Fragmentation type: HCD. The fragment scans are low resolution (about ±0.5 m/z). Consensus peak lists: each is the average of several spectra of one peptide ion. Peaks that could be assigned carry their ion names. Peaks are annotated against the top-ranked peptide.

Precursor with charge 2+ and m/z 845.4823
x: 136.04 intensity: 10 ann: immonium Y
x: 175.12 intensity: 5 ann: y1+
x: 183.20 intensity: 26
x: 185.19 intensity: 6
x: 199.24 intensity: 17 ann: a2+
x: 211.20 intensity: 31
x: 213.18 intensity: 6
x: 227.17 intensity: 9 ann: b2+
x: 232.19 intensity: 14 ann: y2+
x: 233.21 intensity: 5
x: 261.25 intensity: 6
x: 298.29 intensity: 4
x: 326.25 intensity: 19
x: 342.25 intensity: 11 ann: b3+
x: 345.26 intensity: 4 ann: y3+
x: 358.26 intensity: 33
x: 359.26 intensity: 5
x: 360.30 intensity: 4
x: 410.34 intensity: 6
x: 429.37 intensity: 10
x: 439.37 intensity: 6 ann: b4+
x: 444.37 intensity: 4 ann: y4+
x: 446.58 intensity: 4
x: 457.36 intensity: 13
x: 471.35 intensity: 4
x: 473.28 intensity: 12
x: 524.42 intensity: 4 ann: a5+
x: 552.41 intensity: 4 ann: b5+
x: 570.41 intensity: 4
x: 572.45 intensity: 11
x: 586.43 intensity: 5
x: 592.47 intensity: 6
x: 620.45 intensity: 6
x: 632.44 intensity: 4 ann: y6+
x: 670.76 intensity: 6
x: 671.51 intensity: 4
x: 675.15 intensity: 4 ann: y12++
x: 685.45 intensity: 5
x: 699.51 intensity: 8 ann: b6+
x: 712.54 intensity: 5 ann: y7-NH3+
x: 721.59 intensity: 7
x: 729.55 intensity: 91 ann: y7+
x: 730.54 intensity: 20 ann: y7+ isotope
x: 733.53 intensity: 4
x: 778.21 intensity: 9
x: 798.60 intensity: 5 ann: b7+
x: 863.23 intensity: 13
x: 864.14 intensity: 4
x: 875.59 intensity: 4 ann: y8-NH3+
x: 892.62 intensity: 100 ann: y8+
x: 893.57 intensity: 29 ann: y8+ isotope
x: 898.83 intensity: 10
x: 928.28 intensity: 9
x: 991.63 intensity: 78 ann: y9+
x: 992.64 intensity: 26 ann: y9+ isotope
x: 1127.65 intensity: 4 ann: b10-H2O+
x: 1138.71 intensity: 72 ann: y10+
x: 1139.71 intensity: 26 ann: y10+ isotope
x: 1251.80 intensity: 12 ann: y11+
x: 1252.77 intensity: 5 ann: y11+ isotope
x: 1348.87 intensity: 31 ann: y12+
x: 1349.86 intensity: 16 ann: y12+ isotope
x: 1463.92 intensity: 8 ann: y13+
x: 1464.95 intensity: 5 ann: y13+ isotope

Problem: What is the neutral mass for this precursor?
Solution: By the relation M = (m/z − 1.00728) × 2, M is 1688.950 Da.

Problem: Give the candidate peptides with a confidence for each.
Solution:
- LLDPLFVYPSTVLGR 0.99